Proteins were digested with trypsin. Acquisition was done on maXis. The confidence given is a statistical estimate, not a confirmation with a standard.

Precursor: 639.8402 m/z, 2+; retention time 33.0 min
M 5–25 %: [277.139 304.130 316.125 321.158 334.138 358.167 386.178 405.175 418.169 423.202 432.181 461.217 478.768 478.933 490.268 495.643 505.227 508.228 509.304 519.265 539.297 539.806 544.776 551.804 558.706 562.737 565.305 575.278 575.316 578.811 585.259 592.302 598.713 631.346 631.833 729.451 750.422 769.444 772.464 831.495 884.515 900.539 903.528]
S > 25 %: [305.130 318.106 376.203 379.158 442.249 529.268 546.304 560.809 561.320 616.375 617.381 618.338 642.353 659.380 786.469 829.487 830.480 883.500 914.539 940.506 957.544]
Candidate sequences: {"GTYGAGLLK[+43.0058]EAR": "90%"}
PTMs: carbamylation on K9 | Elemental formula: C55H91N17O18 | Monoisotopic mass: 1277.6728 Da | Explained intensity: 37% | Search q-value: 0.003 | Precursor neutral mass: 1277.666 Da
Marked peaks: b3-H2O = 304.130 | y3-NH3 = 358.167 | b4 = 379.158 | b5-H2O = 432.181 | y8-NH3(2+) = 442.249 | y4-NH3 = 529.268 | y4 = 546.304 | y10-H2O(2+) = 551.804 | y10(2+) = 560.809 | y5-NH3 = 642.353 | y5 = 659.380 | y6 = 772.464 | y7 = 829.487 | y8-NH3 = 883.500 | y9-NH3 = 940.506 | y9 = 957.544